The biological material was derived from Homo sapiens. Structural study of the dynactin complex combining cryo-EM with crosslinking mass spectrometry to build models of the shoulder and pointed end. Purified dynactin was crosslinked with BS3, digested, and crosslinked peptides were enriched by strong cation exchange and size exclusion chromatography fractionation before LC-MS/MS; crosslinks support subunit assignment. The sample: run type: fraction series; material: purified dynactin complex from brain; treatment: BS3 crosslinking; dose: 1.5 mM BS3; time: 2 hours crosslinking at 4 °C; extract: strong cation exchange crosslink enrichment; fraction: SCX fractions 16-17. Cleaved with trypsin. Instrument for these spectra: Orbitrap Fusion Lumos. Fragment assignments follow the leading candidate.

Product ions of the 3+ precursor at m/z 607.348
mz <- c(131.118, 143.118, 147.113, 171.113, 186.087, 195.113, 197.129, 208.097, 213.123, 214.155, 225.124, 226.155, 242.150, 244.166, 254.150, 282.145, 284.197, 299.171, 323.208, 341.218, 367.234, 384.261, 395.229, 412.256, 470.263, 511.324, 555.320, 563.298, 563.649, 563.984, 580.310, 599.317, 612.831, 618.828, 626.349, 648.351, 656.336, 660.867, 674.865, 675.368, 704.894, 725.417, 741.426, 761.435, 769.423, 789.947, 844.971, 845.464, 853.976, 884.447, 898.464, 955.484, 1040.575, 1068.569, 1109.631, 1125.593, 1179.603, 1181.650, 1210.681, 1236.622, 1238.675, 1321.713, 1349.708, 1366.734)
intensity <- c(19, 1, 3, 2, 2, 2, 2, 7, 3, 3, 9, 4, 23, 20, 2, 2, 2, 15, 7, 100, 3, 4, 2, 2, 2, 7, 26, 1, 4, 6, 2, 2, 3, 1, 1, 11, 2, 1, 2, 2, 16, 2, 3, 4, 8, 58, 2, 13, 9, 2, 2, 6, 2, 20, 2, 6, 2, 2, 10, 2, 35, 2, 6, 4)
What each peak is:
* 147.11 = y(1) +K
* 244.17 = y(2) +P
* 341.22 = y(3) +P
* 171.11 = y(3) 2+
* 511.32 = y(5) +GL
* 626.35 = y(6) +D
* 725.42 = y(7) +V
* 1109.63 = y(10) +LRD
* 555.32 = y(10) 2+
* 612.83 = y(11) 2+ +D
* 648.35 = y(12) 2+ +A
* 704.89 = y(13) 2+ +L
* 761.44 = y(14) 2+ +I
* 789.95 = y(15) 2+ +G
* 853.98 = y(16) 2+ +Q
* 242.15 = b(2) +LQ
* 299.17 = b(3) +G
* 412.26 = b(4) +I
* 1366.73 = b(13)
* 226.16 = y(2)-H2O
* 323.21 = y(3)-H2O
* 844.97 = y(16)-H2O 2+
* 845.46 = y(16)-NH3 2+
* 225.12 = b(2)-NH3
* 282.15 = b(3)-NH3
* 395.23 = b(4)-NH3
* 1349.71 = b(13)-NH3
* 674.87 = b(13)-H2O 2+
* 214.16 = a(2)
* 384.26 = a(4)
* 186.09 = int. QG
* 195.11 = int. PP
* 284.20 = int. GIL
* 675.37 = b(13)-H2O 2+ isotope
Putative IDs: {"LQGILADLRDVDGLPPK": "99%"}
Modified residues: none
Formula: C81H138N22O25
Cleavages seen: 14 of 16
Organism: Homo sapiens
Stretches of unproven order: L8-D10